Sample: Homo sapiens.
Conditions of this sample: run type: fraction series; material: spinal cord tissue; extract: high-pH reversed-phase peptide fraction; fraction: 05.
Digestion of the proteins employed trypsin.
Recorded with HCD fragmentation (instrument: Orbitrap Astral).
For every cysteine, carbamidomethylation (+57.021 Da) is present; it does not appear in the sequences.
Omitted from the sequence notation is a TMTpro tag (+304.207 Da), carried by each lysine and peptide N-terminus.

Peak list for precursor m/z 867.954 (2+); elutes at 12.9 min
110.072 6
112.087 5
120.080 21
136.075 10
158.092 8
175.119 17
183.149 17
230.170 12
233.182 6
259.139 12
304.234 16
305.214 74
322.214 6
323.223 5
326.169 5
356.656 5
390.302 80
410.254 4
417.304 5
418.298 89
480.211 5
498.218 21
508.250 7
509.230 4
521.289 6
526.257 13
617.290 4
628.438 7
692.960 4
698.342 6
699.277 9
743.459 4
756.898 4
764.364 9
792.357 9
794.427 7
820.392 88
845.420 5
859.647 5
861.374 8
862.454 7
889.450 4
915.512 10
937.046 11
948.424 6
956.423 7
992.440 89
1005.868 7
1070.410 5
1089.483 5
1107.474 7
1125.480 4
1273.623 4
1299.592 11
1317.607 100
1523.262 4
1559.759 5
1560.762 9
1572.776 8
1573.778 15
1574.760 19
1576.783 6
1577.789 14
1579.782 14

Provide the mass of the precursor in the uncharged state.
Take the m/z, subtract 1.00728, multiply what remains by 2, and you get 1733.893 Da.

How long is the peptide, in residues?
Residues: 12.

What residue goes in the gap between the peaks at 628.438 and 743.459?
The gap is 115.021, which matches aspartate (D), residue mass 115.027.

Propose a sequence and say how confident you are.
IPIDGDFFSYTR, very high

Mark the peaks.
y1	175.12
y4	526.26
y6	820.39
y8	992.44
y9	1107.47
y11	1317.61
b1	418.30
b3	628.44
b4	743.46
b6	915.51
b11	1560.76
y1-NH3	158.09
y2-NH3	259.14
y4-H2O	508.25
y4-NH3	509.23
y9-H2O	1089.48
y11-H2O	1299.59
a1	390.30
internal-PID	326.17
internal-PIDGD	498.22
immonium R-NH3	112.09
immonium F	120.08
immonium Y	136.08
whole tag	305.21

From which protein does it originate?
Aldehyde dehydrogenase, mitochondrial (ALDH2, P05091), residues 161 to 172.

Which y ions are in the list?
y1, y4, y6, y8, y9 and y11.

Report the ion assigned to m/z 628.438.
The signal at m/z 628.438 corresponds to b3, namely the first 3 residues (IPI), charge 1+.

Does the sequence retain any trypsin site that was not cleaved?
No site was missed.